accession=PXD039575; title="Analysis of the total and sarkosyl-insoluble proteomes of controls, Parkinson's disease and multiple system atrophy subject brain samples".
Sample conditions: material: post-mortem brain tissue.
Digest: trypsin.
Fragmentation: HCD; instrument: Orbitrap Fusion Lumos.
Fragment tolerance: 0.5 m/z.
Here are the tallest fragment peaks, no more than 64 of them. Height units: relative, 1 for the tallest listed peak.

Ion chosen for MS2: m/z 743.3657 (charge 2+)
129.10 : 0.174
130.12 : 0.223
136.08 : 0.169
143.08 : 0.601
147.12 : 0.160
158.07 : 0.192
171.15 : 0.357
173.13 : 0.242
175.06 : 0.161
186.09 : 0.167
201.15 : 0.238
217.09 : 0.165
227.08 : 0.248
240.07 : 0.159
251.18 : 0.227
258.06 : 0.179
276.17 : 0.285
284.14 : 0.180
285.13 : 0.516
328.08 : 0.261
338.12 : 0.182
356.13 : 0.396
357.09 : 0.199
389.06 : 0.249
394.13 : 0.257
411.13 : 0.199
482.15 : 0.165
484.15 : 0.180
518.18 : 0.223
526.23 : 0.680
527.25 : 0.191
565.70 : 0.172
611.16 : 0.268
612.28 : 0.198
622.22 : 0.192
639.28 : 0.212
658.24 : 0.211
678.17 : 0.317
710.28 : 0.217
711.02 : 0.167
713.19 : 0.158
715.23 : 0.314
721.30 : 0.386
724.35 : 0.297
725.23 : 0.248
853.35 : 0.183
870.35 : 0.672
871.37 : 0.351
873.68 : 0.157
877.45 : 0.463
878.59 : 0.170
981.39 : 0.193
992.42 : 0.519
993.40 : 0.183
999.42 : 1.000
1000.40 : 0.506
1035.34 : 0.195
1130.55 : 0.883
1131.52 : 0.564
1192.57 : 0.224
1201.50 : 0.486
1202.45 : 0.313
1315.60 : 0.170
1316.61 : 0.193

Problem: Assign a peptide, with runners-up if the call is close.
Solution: GLNAMEC[Carbamidomethyl]ALHLEK
Est. probability: 99%

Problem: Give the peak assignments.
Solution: 147.12 is y1 +K | 276.17 is y2 +E | 389.06 is y3 +L | 526.23 is y4 +H | 639.28 is y5 +L | 710.28 is y6 +A | 870.35 is y7 +C[Carbamidomethyl] | 999.42 is y8 +E | 1130.55 is y9 +M | 565.70 is y9^2 | 1201.50 is y10 +A | 1315.60 is y11 +N | 658.24 is y11^2 | 715.23 is y12^2 +L | 171.15 is b2 +GL | 285.13 is b3 +N | 356.13 is b4 +A | 129.10 is y1-H2O | 258.06 is y2-H2O | 622.22 is y5-NH3 | 853.35 is y7-NH3 | 981.39 is y8-H2O | 338.12 is b4-H2O | 1192.57 is b11-H2O | 143.08 is a2 | 328.08 is a4 | 527.25 is y4 13C | 871.37 is y7 13C | 1000.40 is y8 13C | 1131.52 is y9 13C | 1202.45 is y10 13C